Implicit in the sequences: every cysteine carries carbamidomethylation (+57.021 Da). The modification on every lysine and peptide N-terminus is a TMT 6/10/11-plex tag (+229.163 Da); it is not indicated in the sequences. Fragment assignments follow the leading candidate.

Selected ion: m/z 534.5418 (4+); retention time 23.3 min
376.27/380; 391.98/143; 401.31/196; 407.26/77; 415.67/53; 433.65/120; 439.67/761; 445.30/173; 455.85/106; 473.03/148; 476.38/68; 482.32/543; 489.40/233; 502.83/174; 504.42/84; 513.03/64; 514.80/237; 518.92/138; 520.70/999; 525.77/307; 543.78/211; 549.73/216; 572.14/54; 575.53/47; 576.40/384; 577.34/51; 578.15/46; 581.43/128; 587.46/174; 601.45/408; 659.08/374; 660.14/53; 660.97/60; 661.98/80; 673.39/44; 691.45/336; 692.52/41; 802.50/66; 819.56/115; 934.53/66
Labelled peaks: 376.27 y1, 489.40 y2, 576.40 y3, 691.45 y4, 819.56 y5, 934.53 y6, 661.98 y10 2+, 407.26 b5 2+, 455.85 b6 2+, 504.42 b7 2+, 601.45 b9 2+, 659.08 b10 2+, 439.67 b10 3+, 482.32 b11 3+, 520.70 b12 3+, 549.73 b13 3+, 587.46 b14 3+, 673.39 y4-H2O, 802.50 y5-NH3, 401.31 b9 3+ or y5-H2O 2+, 577.34 y3 isotope, 692.52 y4 isotope
Shortlist:
* RPMQAPPGHDQDSLK (99%)
Mods: only the fixed ones | Molecular formula: C86[13C]8H153N25[15N]2O27S | Calculated monoisotopic mass: 2134.1359 Da | Precursor error: +1.0 ppm | Matched intensity: 72% | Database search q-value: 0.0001 | Source protein: Golgi-associated PDZ and coiled-coil motif-containing protein (GOPC, Q9HD26) | Residues: 264-278 | Taxon: Homo sapiens | Measured neutral mass: 2134.138 Da | Order taken from the database: R1-A5, G8-H9

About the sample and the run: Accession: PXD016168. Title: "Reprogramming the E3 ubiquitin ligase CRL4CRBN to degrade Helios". Material from Homo sapiens was analysed. Recorded for this sample: run type: fraction series; strain: Jurkat; material: cells; health: T-cell acute lymphoblastic leukemia cell line; time: 4 hours; tmt channels: vehicle (DMSO) x3, ALV1 1 µM, ALV2 1 µM; fraction: 8. Peptides were produced with trypsin as the protease. Acquired on Orbitrap Fusion Lumos with CID. MS2 resolution: low (0.5 m/z tolerance).